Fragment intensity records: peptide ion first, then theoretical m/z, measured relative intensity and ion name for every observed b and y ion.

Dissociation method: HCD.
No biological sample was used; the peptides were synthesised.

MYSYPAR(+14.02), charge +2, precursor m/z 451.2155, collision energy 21
189.13|6 (y1);
295.11|24 (b2);
357.22|23 (y3);
382.14|7 (b3);
385.70|5 (y6 2+);
520.29|13 (y4);
607.32|100 (y5);
770.38|27 (y6)

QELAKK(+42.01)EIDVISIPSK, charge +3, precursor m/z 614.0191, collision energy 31
147.11|9 (y1);
234.14|9 (y2);
258.11|7 (b2);
322.70|3 (y6 2+);
331.20|100 (y3);
371.19|1 (b3);
444.28|8 (y4);
531.31|30 (y5);
549.30|3 (b9 2+);
570.32|4 (b5);
598.83|1 (b10 2+);
644.40|34 (y6);
699.91|6 (y12 2+);
735.43|7 (y13 2+);
743.47|14 (y7);
755.43|1 (b13 2+);
791.97|8 (y14 2+);
858.49|25 (y8);
869.47|3 (b7);
971.58|7 (y9);
1097.58|3 (b9);
1100.62|4 (y10);
1270.73|2 (y11)

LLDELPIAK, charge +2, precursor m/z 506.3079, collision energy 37
147.11|5 (y1);
218.15|35 (y2);
227.18|12 (b2);
331.23|5 (y3);
342.20|4 (b3);
428.29|100 (y4);
471.24|3 (b4);
541.37|14 (y5);
670.41|10 (y6);
785.44|36 (y7);
898.52|9 (y8)

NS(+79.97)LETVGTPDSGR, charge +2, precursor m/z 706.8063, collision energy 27
175.12|2 (y1);
232.14|2 (y2);
282.05|7 (b2);
319.17|10 (y3);
395.13|3 (b3);
524.18|7 (b4);
531.25|40 (y5);
632.30|11 (y6);
689.32|100 (y7);
788.39|25 (y8);
889.44|49 (y9);
1018.48|26 (y10);
1131.56|6 (y11)

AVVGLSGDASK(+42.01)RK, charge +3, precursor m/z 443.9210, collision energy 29
147.11|2 (y1);
171.11|47 (b2);
270.18|6 (b3);
303.21|2 (y2);
316.20|7 (y5 2+);
327.20|1 (b4);
373.71|3 (y6 2+);
402.22|14 (y7 2+);
445.74|56 (y8 2+);
473.32|2 (y3);
502.28|29 (y9 2+);
530.79|100 (y10 2+);
560.35|9 (y4);
580.33|99 (y11 2+);
631.39|19 (y5);
746.42|8 (y6);
803.44|24 (y7);
890.47|39 (y8);
1003.55|2 (y9);
1060.57|5 (y10)

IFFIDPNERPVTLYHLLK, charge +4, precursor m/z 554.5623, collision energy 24
147.11|2 (y1);
260.20|1 (y2);
261.16|57 (b2);
408.23|7 (b3);
510.34|1 (y4);
521.31|2 (b4);
527.30|37 (y13 3+);
565.65|16 (y14 3+);
603.34|6 (y15 3+);
620.38|2 (y10 2+);
652.36|58 (y16 3+);
673.40|2 (y5);
684.90|2 (y11 2+);
701.39|11 (y17 3+);
741.92|3 (y12 2+);
786.49|2 (y6);
790.45|77 (y13 2+);
847.96|100 (y14 2+);
887.53|1 (y7);
904.51|29 (y15 2+);
978.04|3 (y16 2+)

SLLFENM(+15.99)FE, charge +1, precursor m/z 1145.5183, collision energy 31
148.06|2 (y1);
201.12|71 (b2);
314.21|100 (b3);
442.16|51 (y3);
461.28|26 (b4);
556.21|50 (y4);
590.32|18 (b5);
685.25|18 (y5);
704.36|13 (b6);
832.32|14 (y6);
851.40|27 (b7);
945.40|5 (y7)